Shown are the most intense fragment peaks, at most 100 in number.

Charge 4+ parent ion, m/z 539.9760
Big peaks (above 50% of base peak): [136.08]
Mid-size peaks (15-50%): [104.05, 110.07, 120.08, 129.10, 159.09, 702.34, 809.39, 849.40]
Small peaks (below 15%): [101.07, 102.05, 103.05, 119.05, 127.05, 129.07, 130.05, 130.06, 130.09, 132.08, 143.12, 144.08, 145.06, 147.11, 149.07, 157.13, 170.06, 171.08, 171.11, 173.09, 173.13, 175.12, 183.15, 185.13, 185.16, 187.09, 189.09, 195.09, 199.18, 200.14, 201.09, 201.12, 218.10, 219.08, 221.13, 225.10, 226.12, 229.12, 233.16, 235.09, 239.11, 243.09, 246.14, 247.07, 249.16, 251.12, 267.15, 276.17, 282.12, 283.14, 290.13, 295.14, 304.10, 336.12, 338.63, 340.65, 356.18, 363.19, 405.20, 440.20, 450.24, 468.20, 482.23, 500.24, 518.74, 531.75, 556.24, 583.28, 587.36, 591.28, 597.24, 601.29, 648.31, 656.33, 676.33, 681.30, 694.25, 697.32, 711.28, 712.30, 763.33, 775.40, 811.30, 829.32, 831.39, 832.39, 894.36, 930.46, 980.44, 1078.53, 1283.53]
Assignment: SGHWENYGDMMFTTHSEK
Match probability: 0.99
Modified residues: none | Chemical formula: C93H129N25O31S2 | Monoisotopic mass: 2155.8728 Da | Mass error: +1.0 ppm | Intensity explained: 61% | Bond coverage: 14 of 17 | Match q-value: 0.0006 | Order not fixed by the main ion series: S1-G2, G8-D9, S16-E17
Interpreted peaks:
136.08  imm. Y
104.05  imm. M
120.08  imm. F
849.40  y7
110.07  imm. H
159.09  imm. W
129.10  y1-H2O
702.34  y6
130.06  y2-NH3^2+
147.11  y1
282.12  b3
829.32  b14^2+
980.44  y8
601.29  y5
500.24  y4
130.09  y1-NH3
219.08  internal-DM-CO
597.24  b5
363.19  y3
304.10  internal-GDM
711.28  b6
247.07  internal-DM
468.20  b4
173.09  y3-H2O^2+
1283.53  y11
694.25  b6-NH3
440.20  a4
102.05  imm. E
336.12  internal-YGD
583.28  y5-H2O
127.05  b2-H2O
195.09  internal-GH
239.11  internal-TH
145.06  b2
556.24  y9^2+
832.39  y7-NH3
482.23  y4-H2O
831.39  y7-H2O

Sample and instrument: Digestion protease: trypsin. Acquired on Q Exactive. Charge deconvolution was applied to those fragments whose charge was readable.